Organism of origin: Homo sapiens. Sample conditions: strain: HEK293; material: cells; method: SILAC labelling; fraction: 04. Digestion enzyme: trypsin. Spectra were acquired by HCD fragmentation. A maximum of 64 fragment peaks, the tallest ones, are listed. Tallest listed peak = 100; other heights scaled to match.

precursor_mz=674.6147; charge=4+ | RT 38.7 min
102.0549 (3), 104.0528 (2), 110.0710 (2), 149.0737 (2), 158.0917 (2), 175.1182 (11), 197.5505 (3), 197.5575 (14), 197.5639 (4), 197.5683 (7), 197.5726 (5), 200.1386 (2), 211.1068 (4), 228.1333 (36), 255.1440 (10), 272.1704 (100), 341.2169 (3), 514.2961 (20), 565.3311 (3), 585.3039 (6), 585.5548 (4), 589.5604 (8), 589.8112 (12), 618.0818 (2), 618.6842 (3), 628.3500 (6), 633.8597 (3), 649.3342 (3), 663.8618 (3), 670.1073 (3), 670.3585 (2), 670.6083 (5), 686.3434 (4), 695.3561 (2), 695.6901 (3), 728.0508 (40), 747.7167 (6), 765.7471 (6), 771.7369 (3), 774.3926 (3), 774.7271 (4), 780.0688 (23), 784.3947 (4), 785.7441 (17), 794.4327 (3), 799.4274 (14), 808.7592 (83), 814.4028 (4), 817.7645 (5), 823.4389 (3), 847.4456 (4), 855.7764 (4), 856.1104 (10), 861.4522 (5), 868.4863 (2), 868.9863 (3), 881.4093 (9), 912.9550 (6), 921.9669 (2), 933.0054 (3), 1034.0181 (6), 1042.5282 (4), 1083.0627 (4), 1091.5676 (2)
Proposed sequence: INIPPQRGPRPIREAGEQGDIEPR
Confidence: 90%
Mods: none | Elemental formula: C115H191N39O36 | Monoisotopic mass: 2694.4314 Da | Protein: Ras GTPase-activating protein-binding protein 1 (G3BP1, Q13283) | Species: Homo sapiens | Measured neutral mass: 2694.430 Da | Order not fixed by the main ion series: P4-R10, P11-E17, G19-D20
Annotated peaks:
mz,ion
102.05,E immonium
158.09,y1-NH3+
175.12,y1+
200.14,a2+
211.11,b2-NH3+
228.13,b2+
255.14,y2-NH3+
272.17,y2+
341.22,b3+
514.30,y4+
565.33,b10++
589.56,y21++++
589.81,y21++++ isotope
670.11,parent-H2O++++
670.36,parent-NH3++++
670.61,parent-NH3++++ isotope
686.34,y6+
728.05,b20+++
765.75,b21+++
785.74,y21+++
808.76,b22+++
814.40,y7+
823.44,y22+++
861.45,y23+++
868.49,b16-NH3++
868.99,b16-NH3++ isotope
933.01,b17-NH3++
1083.06,b20-NH3++
1091.57,b20++